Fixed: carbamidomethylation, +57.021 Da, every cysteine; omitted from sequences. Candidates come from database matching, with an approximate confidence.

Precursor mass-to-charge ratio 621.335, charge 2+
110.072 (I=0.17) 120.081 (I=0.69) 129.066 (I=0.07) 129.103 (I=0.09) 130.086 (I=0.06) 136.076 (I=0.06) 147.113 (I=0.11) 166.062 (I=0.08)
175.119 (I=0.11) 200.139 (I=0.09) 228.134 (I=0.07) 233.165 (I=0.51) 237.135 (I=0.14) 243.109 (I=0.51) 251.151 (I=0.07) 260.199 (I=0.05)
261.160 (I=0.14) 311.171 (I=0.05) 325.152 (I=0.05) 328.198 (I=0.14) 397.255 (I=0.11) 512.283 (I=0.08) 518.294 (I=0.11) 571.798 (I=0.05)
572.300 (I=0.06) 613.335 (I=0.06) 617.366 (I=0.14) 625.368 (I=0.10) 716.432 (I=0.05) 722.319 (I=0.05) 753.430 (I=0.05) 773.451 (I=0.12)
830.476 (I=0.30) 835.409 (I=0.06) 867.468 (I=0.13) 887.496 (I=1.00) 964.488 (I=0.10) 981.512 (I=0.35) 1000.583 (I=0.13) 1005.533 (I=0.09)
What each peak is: 147.113 -> y1 +K; 260.199 -> y2 +L; 397.255 -> y3 +H; 512.283 -> y4 +D; 625.368 -> y5 +L; 753.430 -> y6 +Q; 867.468 -> y7 +N; 981.512 -> y8 +N; 261.160 -> b2 +FL; 129.103 -> y1-H2O; 130.086 -> y1-NH3; 964.488 -> y8-NH3; 233.165 -> a2; 200.139 -> internal LN-CO; 228.134 -> internal LN; 243.109 -> internal NQ; 251.151 -> internal HL; 110.072 -> immonium H; 120.081 -> immonium F
Peptide call: FLNNQLDHLK (firm)
Modified residues: none
Chemical formula: C56H88N16O16
Monoisotopic mass: 1240.6564 Da
Cleavages seen: 8 of 9
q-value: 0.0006
Residues whose order the peaks leave open: F1-L2

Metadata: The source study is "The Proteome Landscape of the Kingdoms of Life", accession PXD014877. Sample details: organism: Gallus gallus; fraction: high-pH fraction 7. enzyme=trypsin. Instrument: Q Exactive (fragmentation by HCD).